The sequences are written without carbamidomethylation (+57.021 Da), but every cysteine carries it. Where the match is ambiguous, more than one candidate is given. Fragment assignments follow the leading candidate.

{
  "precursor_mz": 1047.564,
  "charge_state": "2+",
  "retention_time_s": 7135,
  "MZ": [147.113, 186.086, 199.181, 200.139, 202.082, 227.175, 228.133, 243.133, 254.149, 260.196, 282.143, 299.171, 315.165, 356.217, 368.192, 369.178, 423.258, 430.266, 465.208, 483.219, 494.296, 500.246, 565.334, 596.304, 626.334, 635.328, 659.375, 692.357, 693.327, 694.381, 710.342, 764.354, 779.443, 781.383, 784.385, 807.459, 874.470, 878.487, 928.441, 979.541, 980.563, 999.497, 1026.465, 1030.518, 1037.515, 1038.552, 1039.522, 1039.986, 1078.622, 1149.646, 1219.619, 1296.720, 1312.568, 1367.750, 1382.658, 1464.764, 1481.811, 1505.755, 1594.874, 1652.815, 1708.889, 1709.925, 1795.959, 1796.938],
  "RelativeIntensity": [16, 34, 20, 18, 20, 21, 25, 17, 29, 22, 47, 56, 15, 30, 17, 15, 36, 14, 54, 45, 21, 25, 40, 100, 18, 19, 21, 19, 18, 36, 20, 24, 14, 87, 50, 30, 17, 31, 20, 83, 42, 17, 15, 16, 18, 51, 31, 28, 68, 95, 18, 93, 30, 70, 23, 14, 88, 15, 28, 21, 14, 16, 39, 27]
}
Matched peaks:
  147.113 y1
  260.196 y2
  423.258 y3
  494.296 y4
  565.334 y5
  694.381 y6
  807.459 y7
  878.487 y8
  979.541 y9
  1078.622 y10
  1149.646 y11
  1296.720 y12
  1367.750 y13
  1481.811 y14
  1594.874 y15
  1795.959 y17
  186.086 b2
  299.171 b3
  500.246 b5
  1464.764 y14-NH3
  282.143 b3-NH3
  368.192 b4-H2O
  369.178 b4-NH3
  483.219 b5-NH3
  596.304 b6-NH3
  710.342 b7-NH3
  781.383 b8-NH3
  928.441 b9-NH3
  999.497 b10-NH3
  1038.552 precursor-H2O(2+)
  200.139 NL-CO internal
  202.082 SN internal
  228.133 NL internal
  243.133 IE internal
  315.165 ISN internal
Suggested sequence: QGISNLNAFAVTAIEAAYLK - 0.99
PTMs: none; Formula: C95H152N24O29; Calculated mass: 2093.1157 Da; Share of listed intensity explained: 68%; Cleavages seen: 17 of 19; From protein: cysteine-S-conjugate beta-lyase (BATR1942_13565, A0ABN3ZDB3); Position in protein: 264-283; Organism: Bacillus atrophaeus; Neutral mass: 2093.113 Da; Order taken from the database: Q1-G2, S4-N5

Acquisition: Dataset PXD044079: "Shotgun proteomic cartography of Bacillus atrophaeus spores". The sample was taken from Bacillus atrophaeus ATCC 9372. Recorded for this sample: strain: ATCC 9372; material: spores; extract: SDS-PAGE single band, trypsin digest. The peptides come from proteins digested with trypsin. Spectra from Q Exactive HF.